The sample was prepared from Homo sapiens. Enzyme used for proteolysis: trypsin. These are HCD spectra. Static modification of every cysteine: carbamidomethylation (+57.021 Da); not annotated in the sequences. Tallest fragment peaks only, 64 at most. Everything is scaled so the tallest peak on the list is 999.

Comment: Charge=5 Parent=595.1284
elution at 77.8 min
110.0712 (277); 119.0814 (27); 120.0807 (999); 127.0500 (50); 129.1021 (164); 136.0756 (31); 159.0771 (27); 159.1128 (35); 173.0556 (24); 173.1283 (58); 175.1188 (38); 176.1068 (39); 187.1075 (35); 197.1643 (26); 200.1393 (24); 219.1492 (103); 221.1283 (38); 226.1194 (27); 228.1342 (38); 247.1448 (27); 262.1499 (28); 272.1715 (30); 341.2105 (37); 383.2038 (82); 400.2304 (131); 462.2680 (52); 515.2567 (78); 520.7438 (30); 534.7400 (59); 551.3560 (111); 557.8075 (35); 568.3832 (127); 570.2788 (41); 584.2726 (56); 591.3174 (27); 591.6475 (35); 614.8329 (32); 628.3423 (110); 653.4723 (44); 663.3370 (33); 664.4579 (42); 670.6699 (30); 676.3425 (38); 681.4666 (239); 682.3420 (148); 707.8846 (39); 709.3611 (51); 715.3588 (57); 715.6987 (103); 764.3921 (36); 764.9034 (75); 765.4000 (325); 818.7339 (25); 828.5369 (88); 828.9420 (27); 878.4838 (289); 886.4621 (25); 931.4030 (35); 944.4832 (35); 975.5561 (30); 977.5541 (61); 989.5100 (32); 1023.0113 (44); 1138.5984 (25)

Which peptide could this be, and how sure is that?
{"KVLINLFVGTDDKNSVNHVIHIDQPR": 0.99}

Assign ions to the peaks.
m/z 110.07: H immonium
m/z 120.08: F immonium
m/z 159.08: int(GT)
m/z 159.11: int(SV-28)
m/z 175.12: y(1)
m/z 187.11: int(SV)
m/z 200.14: int(IN-28)
m/z 219.15: int(FV-28)
m/z 226.12: int(QP)
m/z 228.13: int(IN)
m/z 247.14: int(FV)
m/z 272.17: y(2)
m/z 383.20: y(6)^2
m/z 400.23: y(3)
m/z 515.26: y(4)
m/z 551.36: b(5)-17
m/z 557.81: y(9)^2
m/z 568.38: b(5)
m/z 591.32: y(15)^3
m/z 591.65: y(15)^3 iso1
m/z 614.83: y(10)^2
m/z 628.34: y(5)
m/z 653.47: a(6)
m/z 663.34: y(17)^3
m/z 681.47: b(6)
m/z 682.34: y(18)^3
m/z 707.88: y(12)^2
m/z 764.39: y(20)^3
m/z 764.90: y(13)^2
m/z 765.40: y(6)
m/z 828.54: b(7)
m/z 828.94: y(14)^2
m/z 878.48: y(7)
m/z 886.46: y(15)^2
m/z 977.55: y(8)
m/z 1023.01: y(18)^2

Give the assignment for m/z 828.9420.
m/z 828.9420, ion y(14)^2, the last 14 residues (KNSVNHVIHIDQPR), charge 2+.